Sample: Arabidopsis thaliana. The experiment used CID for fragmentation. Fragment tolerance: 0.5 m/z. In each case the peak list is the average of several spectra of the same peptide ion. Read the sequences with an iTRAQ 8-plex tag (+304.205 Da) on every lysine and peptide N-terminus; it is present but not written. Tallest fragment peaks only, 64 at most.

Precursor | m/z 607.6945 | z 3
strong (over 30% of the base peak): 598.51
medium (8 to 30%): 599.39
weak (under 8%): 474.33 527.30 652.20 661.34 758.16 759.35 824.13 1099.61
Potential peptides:
- IHAPPELVWSIVR (prob. 90%)
Matched intensity: 83%
Source protein: Abscisic acid receptor PYR1 (PYR1, O49686)
Position in protein: 38-50
Residues the ladder does not order: I1-L7, V8-W9, S10-R13
Assignments:
474.33  y4
527.30  a2
598.51  y10 2+ or a3
759.35  y6